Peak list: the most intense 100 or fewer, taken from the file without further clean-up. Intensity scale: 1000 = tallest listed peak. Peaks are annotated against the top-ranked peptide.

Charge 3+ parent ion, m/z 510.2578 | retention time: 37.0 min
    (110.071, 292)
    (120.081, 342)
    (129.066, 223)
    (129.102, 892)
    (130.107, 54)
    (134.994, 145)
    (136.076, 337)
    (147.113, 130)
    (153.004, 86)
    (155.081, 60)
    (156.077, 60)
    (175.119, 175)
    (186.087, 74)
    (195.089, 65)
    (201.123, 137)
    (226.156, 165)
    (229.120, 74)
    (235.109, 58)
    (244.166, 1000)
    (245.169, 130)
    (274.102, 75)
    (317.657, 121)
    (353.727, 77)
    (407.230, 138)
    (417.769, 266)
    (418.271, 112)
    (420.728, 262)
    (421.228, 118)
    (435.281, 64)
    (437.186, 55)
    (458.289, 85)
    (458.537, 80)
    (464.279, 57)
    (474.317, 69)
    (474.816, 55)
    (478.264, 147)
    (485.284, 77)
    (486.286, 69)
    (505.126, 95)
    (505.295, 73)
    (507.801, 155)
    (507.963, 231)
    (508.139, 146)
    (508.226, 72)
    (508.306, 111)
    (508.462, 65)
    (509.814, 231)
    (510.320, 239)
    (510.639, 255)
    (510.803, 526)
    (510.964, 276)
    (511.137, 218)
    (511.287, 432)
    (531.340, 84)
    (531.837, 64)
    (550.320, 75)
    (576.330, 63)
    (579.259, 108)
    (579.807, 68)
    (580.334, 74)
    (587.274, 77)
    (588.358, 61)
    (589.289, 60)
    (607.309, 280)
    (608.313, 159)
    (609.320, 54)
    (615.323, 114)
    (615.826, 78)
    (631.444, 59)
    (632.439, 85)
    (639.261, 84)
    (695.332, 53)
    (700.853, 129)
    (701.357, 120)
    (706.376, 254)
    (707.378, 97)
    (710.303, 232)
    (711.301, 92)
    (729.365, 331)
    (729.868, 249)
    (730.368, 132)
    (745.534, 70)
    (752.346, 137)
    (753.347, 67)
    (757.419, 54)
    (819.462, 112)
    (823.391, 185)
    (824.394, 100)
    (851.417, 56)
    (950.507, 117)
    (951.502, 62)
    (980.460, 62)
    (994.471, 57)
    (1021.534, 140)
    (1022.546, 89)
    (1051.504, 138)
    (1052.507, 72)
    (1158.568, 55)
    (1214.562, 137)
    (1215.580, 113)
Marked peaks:
110.071,H immonium
129.066,b2
129.102,y1-H2O
130.107,y1-H2O isotope
136.076,Y immonium
147.113,y1
186.087,b3
226.156,y2-H2O
244.166,y2
245.169,y2 isotope
407.230,y3
478.264,y4
508.226,b6
579.259,b7
579.807,y10++
607.309,y5
608.313,y5 isotope
609.320,y5 2nd isotope
700.853,y13++
701.357,y13++ isotope
706.376,y6
707.378,y6 isotope
710.303,b8
711.301,b8 isotope
729.365,y14++
729.868,y14++ isotope
730.368,y14++ 2nd isotope
819.462,y7
823.391,b9
824.394,b9 isotope
950.507,y8
951.502,y8 isotope
1021.534,y9
1022.546,y9 isotope
1051.504,b11
1052.507,b11 isotope
Peptide matches:
#1 AGGQGHAMIVEAYPK, probability 0.99
Modifications: none | Chemical formula: C67H105N19O20S | Theoretical neutral mass: 1527.7504 Da | Error: +0.8 ppm | Explained intensity: 47% | Bond coverage: 13 of 14 | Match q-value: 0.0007 | From protein: Trifunctional enzyme subunit beta, mitochondrial (HADHB, P55084) | Location: 460-474 | Taxon: Homo sapiens | Residues whose order the peaks leave open: Q4-G5

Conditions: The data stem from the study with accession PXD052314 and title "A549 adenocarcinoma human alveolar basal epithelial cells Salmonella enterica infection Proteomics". The study's record names Escherichia coli and Homo sapiens. Sample details: strain: A549; material: cells. These peptides were analyzed without prior protease digestion. The mass spectrometer used was Orbitrap Exploris 480, with HCD as the fragmentation method.